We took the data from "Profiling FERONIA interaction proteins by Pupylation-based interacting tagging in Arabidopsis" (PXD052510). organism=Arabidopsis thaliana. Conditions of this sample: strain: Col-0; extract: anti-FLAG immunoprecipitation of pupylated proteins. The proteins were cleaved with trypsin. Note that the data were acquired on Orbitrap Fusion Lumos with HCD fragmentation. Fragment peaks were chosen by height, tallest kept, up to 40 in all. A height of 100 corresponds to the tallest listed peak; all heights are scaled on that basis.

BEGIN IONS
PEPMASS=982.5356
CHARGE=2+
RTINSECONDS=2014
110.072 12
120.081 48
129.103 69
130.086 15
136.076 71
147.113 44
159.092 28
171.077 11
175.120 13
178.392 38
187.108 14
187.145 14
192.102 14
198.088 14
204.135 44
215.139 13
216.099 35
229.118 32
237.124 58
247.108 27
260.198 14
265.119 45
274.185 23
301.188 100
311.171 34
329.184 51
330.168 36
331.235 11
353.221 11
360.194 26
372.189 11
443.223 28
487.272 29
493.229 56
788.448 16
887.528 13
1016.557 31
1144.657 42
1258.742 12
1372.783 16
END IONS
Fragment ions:
147.113,y1
260.198,y2
331.235,y3
788.448,y7
887.528,y8
1016.557,y9
1144.657,y10
1372.783,y12
265.119,b2
493.229,b4
129.103,y1-H2O
130.086,y1-NH3
247.108,b2-H2O
360.194,b3-H2O
237.124,a2
330.168,internal TLD
136.076,imm Y
Matches:
* YTLDVDLKEVATLD[Carbamidomethyl]ALK 0.70
Observed mass: 1963.057 Da